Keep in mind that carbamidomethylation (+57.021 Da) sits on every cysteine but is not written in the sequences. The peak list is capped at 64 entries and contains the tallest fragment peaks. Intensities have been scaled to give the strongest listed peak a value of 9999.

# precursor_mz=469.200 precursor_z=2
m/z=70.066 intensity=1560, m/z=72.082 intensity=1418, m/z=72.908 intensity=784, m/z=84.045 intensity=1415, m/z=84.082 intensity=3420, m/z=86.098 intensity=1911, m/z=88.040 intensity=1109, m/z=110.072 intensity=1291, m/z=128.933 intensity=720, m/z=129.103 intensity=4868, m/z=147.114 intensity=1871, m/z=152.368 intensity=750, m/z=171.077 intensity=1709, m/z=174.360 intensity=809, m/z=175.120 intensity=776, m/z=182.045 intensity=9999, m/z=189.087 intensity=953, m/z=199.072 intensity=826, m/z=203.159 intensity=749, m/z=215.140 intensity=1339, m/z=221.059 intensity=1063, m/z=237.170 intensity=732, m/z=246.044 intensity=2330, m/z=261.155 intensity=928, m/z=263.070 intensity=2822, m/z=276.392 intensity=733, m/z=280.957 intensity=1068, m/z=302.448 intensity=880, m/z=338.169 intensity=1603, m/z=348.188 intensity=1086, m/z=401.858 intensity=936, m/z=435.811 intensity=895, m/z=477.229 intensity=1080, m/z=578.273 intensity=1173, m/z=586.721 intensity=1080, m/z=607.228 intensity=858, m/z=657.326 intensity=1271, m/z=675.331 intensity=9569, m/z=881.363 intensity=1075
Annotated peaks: immonium P = 70.066, immonium E-H2O = 84.045, immonium K-NH3 = 84.082, a1 = 88.040, y1-H2O = 129.103, y1 = 147.114, b2-CH4SO = 199.072, y2 = 261.155, b2 = 263.070, y6^2 = 338.169, y3 = 348.188, y4 = 477.229, y5 = 578.273, y6-H2O = 657.326, y6 = 675.331
Possible sequences: {"DM[Oxidation]PTESNK": 0.99}
Mods: oxidation on M2; Intensity explained: 50%; Bonds covered: 6 of 7; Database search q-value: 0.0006; From protein: m7GpppN-mRNA hydrolase (DCP2, P53550); Position in protein: 674-681

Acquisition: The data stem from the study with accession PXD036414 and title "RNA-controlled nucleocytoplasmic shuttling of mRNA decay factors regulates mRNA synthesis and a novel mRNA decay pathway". The sample material stems from Saccharomyces cerevisiae. The sample: treatment: anti-FLAG pull-down (bait Xrn1-FLAG); extract: SDS-PAGE in-gel tryptic digest. The protein sample was treated with trypsin for digestion. Tandem mass spectra were obtained on Q Exactive by means of HCD fragmentation.